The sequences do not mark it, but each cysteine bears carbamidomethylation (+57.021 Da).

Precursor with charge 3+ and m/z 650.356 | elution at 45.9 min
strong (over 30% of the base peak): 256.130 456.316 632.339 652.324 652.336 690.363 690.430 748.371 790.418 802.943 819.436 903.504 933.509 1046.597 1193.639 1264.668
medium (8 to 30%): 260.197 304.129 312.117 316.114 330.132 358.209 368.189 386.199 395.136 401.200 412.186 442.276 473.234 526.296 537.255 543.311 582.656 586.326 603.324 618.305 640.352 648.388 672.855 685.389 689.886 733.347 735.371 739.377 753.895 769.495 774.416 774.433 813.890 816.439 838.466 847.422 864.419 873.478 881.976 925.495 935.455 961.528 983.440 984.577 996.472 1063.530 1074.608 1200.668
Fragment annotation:
260.20  y(2) +LK
456.32  y(4) +PV
690.43  y(6) +PH
933.51  y(8) +NE
1046.60  y(9) +L
1193.64  y(10) +M[+15.9949]
1264.67  y(11) +A
774.43  y(14)(2+) +GLL
802.94  y(15)(2+) +G
838.47  y(16)(2+) +A
881.98  y(17)(2+) +S
925.50  y(18)(2+) +S
685.39  b(8)
1200.67  y(11)-CH4SO
873.48  y(17)-NH3(2+)
256.13  b(3)-H2O
Candidate: VSSAGGLLAM[+15.9949]LNEPHPVLK
Estimated confidence: 0.99
Mods: oxidation on M10
Elemental formula: C86H145N23O26S
Calculated monoisotopic mass: 1948.0452 Da
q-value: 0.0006
Termini: one end was not made by the enzyme

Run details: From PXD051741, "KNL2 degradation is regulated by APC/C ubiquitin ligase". Species: Arabidopsis thaliana. Recorded for this sample: extract: IgG bead affinity purification, in-gel tryptic digest. Digestion: trypsin. Spectra were acquired on maXis.